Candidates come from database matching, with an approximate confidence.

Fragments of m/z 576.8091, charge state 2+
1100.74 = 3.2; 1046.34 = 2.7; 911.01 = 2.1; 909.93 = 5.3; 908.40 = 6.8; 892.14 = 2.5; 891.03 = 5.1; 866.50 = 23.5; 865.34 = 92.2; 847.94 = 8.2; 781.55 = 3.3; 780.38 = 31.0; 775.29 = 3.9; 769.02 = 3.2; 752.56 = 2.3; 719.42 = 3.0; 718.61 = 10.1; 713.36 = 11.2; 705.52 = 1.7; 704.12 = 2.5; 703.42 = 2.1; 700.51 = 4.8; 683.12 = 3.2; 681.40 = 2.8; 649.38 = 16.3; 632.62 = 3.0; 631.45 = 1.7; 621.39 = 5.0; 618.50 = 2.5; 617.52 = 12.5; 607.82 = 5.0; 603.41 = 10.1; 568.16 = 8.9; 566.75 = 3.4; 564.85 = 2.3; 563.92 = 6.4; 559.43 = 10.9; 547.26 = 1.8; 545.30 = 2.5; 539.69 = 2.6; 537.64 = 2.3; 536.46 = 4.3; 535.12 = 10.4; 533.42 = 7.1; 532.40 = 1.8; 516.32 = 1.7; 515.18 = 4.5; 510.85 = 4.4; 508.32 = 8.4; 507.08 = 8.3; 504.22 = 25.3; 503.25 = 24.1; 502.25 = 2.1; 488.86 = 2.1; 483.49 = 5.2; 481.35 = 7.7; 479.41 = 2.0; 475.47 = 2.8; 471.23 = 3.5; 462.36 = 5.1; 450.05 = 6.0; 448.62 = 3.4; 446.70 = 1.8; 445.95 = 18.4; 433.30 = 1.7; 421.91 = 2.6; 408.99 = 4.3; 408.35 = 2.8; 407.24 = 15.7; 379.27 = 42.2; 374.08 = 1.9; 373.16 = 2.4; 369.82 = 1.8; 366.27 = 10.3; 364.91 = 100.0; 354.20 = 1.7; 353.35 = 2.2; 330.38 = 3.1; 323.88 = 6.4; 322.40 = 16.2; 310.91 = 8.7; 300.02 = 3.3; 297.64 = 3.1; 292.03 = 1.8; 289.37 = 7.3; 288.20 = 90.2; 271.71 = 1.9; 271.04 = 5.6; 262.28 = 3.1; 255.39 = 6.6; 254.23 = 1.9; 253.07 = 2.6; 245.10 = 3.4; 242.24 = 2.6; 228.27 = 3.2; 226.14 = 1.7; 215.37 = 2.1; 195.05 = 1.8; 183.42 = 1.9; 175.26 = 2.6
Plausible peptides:
- FPQYLTDIR (0.99)
Modifications: none
Chemical formula: C54H81N13O15
Theoretical neutral mass: 1151.5975 Da
Precursor mass error: +5.3 ppm
Share of listed intensity explained: 41%
Bonds covered: 6 of 8
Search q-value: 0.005
From protein: Adenosylhomocysteinase (M408DRAFT_325708, A0A0C3BS94)
Taxon: Serendipita vermifera
Precursor neutral mass: 1151.604 Da
Residues the ladder does not order: T6-D7, I8-R9
Fragment ions: y2 +IR = 288.20, y4 +TD = 504.22, y5 +L = 617.52, y6 +Y = 780.38, y7 +Q = 908.40, y8++ +P = 503.25, b2 +FP = 245.10, b3 +Q = 373.16, b5 +YL = 649.38, b7 +TD = 865.34, y7-H2O++ = 445.95, y5 isotope = 618.50, y6 isotope = 781.55, b7 isotope = 866.50

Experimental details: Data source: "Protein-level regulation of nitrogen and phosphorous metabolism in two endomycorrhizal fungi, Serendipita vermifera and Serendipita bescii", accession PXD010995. Organism: Serendipita vermifera MAFF 305830. The sample: method: 2D LC-MS/MS, LTQ Orbitrap. The digest was prepared with trypsin. Fragment masses are of low resolution, good to about 0.5 m/z.